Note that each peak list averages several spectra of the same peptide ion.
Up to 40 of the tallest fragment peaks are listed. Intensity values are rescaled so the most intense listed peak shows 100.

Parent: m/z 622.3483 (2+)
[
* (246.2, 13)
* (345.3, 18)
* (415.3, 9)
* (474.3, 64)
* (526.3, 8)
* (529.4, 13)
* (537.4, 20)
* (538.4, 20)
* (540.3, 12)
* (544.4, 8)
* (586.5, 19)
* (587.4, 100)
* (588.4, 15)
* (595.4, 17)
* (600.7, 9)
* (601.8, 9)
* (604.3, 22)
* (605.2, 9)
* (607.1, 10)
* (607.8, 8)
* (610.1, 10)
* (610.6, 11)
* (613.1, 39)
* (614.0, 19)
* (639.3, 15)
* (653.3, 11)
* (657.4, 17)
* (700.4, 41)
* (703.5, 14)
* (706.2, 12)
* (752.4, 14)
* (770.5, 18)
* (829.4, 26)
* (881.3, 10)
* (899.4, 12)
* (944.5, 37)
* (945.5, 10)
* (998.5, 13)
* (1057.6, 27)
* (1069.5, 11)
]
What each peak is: y2 = 246.2, y3 = 345.3, y4 = 474.3, y5 = 587.4, y6 = 700.4, y7 = 829.4, y8 = 944.5, y9 = 1057.6, y9++ = 529.4, b5 = 544.4, b6 = 657.4, b7 = 770.5, b8 = 899.4, b9 = 998.5, b10 = 1069.5, b5-H2O = 526.3, b6-H2O = 639.3, b7-H2O = 752.4, b4 or y7++ = 415.3, p-H2O++ = 613.1, y5 iso1 = 588.4, y8 iso1 = 945.5
ID: VSLDEIIEVAR
Chance of being right: 99%
Other contenders: none close
Mods: none
Elemental formula: C54H94N14O19
Theoretical neutral mass: 1242.6820 Da
Share of listed intensity explained: 69%
Cleavages seen: 9 of 10
Residues whose order the peaks leave open: V1-S2

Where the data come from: The sample material stems from Schizosaccharomyces pombe. Spectra were acquired by CID fragmentation. Fragments were measured at unit resolution, so match them within 0.5 m/z.